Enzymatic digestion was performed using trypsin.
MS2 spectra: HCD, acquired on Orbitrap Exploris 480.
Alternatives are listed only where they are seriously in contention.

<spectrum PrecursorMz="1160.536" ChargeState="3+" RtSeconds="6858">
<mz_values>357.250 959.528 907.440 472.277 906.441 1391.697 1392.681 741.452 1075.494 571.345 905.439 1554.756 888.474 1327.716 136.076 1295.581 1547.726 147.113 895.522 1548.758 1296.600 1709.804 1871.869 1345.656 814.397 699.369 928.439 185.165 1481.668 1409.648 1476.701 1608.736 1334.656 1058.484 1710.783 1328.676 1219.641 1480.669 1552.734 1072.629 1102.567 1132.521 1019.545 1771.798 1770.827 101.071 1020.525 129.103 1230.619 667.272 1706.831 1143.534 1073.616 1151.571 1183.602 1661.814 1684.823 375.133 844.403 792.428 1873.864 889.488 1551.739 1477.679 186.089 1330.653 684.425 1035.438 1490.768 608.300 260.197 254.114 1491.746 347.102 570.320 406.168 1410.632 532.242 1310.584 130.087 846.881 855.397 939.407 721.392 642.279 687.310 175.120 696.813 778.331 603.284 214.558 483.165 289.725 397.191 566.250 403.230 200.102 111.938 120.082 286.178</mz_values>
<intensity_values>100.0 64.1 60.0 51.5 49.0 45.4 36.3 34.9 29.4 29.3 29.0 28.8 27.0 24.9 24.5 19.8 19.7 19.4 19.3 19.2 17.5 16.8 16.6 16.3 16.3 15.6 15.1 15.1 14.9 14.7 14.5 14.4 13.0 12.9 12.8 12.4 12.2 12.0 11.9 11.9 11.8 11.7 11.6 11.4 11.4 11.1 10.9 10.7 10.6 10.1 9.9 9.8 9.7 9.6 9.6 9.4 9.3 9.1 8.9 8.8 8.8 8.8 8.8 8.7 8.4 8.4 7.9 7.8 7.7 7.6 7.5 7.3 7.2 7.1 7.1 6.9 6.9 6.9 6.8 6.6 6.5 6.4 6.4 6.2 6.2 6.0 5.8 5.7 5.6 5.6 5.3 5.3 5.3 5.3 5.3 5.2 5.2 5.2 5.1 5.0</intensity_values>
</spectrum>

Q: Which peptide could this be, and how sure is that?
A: VLDKNEDNFGYNAQTSEYGDM[+15.9949]IAM[+15.9949]GIVDPLK
Certainty: 0.99

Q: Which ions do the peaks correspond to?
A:
101.071 → immonium Q
120.082 → immonium F
129.103 → y1-18
130.087 → y1-17
136.076 → immonium Y
147.113 → y1
185.165 → a2
186.089 → int NA
200.102 → int AQ
260.197 → y2
286.178 → y5^2+
357.250 → y3
472.277 → y4
570.320 → b5
571.345 → y5
684.425 → y6
696.813 → b12-17^2+
699.369 → b6
741.452 → y7
814.397 → b7
846.881 → b15-17^2+
855.397 → b15^2+
888.474 → y8
895.522 → y9-64
928.439 → b8
959.528 → y9
1058.484 → b9-17
1075.494 → b9
1132.521 → b10
1219.641 → y11
1295.581 → b11
1334.656 → y12
1391.697 → y13
1409.648 → b12
1480.669 → b13
1481.668 → b13 isotope
1554.756 → y14
1608.736 → b14
1706.831 → y16-64
1709.804 → b15
1770.827 → y16
1871.869 → y17

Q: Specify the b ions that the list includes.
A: b5, b6, b7, b8, b9, b10, b11, b12, b13, b14 and b15.

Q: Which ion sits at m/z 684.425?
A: The peak at m/z 684.425 belongs to y6, i.e. the last 6 residues (IVDPLK), charge 1+.

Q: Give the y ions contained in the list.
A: y1, y2, y3, y4, y5, y6, y7, y8, y9, y11, y12, y13, y14, y16 and y17.

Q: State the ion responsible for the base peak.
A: That peak, m/z 357.250, is y3: the last 3 residues (PLK), charge 1+.